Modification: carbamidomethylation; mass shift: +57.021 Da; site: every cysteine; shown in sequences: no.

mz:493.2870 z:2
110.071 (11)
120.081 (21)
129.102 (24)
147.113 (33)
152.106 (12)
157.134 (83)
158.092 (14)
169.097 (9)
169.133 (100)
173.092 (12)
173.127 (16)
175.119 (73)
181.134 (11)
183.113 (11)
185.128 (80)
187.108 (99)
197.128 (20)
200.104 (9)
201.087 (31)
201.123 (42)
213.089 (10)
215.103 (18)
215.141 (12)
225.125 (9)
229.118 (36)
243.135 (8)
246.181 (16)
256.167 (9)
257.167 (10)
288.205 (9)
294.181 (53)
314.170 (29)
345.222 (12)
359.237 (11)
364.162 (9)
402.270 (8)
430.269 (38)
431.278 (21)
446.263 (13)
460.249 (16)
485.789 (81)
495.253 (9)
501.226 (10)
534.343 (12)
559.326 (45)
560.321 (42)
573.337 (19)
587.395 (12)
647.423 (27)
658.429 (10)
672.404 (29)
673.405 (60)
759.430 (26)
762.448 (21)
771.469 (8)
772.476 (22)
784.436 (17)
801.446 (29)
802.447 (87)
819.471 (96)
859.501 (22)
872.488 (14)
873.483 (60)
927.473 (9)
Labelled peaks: 175.119 (y1 +R), 288.205 (y2 +L), 359.237 (y3 +A), 430.269 (y4 +A), 559.326 (y5 +E), 672.404 (y6 +L), 801.446 (y7 +E), 872.488 (y8 +A), 185.128 (b2 +LA), 314.170 (b3 +E), 158.092 (y1-NH3), 157.134 (a2), 256.167 (AAL internal)
Likeliest peptide: LAELEAALR
Match confidence: fairly confident
Modified residues: none; Calculated mass: 984.5604 Da; Mass error: -1.0 ppm; Share of listed intensity explained: 25%; Precursor neutral mass: 984.559 Da; Order not fixed by the main ion series: none

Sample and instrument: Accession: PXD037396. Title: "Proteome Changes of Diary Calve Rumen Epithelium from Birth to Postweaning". Sampled organism(s): Bos taurus. The sample: strain: Holstein; material: rumen epithelium. Digestion enzyme: trypsin. Instrument = Q Exactive HF; fragmentation = HCD.